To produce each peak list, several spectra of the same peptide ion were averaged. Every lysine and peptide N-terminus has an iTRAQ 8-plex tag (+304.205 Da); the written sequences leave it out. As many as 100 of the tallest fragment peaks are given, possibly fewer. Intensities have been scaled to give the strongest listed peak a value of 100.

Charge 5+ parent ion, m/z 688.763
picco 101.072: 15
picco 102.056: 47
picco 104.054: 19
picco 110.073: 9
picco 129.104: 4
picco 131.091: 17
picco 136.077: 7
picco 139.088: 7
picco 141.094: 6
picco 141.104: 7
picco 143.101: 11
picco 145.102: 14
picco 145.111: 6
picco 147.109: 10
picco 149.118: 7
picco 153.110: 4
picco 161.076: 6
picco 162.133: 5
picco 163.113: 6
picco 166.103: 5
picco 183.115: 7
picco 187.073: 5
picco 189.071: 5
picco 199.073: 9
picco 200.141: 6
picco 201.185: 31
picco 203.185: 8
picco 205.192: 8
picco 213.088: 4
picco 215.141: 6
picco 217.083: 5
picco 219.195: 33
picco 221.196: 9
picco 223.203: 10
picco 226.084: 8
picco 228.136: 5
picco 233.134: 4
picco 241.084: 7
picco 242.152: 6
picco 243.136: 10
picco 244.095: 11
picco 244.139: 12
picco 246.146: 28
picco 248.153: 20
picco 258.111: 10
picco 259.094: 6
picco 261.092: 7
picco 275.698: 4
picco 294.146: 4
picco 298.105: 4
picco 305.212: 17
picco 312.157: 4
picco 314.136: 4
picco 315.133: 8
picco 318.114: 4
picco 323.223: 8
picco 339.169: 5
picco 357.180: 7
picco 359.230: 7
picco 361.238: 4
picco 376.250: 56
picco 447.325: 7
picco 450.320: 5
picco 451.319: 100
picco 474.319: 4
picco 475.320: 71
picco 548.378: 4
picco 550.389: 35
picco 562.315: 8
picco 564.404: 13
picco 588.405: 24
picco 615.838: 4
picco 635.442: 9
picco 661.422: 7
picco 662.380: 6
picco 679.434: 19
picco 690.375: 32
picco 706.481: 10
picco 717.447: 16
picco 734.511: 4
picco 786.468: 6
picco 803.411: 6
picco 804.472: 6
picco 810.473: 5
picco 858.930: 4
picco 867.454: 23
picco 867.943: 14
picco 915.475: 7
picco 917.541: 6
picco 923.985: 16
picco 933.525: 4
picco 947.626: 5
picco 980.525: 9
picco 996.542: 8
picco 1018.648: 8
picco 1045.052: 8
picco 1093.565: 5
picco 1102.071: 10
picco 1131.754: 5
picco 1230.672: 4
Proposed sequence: AVIESENSAERDQLLENLQEGMEVK, confident, 99%
Monoisotopic mass: 3438.7762 Da
From protein: Small ribosomal subunit protein bS1 (rpsA, P0AG67)
Position in protein: 172-196
Taxon: Escherichia coli
Matched peaks: 101.07 [Q immonium], 102.06 [E immonium], 104.05 [M immonium], 161.08 [int GM-CO], 187.07 [int EG], 189.07 [int GM], 199.07 [int ES-H2O], 200.14 [int NL-CO], 215.14 [int IE-CO], 217.08 [int ES], 226.08 [int EN-H2O], 228.14 [int NL], 242.15 [int QL], 243.14 [int IE], 244.10 [int EN], 258.11 [int QE], 261.09 [int ME], 275.70 [y2^2+], 305.21 [cleaved tag], 315.13 [int QEG], 318.11 [int EGM], 357.18 [int DQL], 376.25 [b1], 447.33 [a2], 451.32 [y1], 475.32 [b2], 550.39 [y2], 588.41 [b3], 661.42 [y3-H2O], 679.43 [y3], 717.45 [b4], 786.47 [b5-H2O], 803.41 [b12^2+], 804.47 [b5], 810.47 [y4], 858.93 [b13-NH3^2+], 915.48 [b14-NH3^2+], 923.99 [b14^2+], 933.53 [b6], 980.53 [b15^2+], 996.54 [y6], 1045.05 [b16^2+], 1093.57 [b17-NH3^2+], 1102.07 [b17^2+]

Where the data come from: Taxon: Escherichia coli. Ion dissociation was performed by HCD.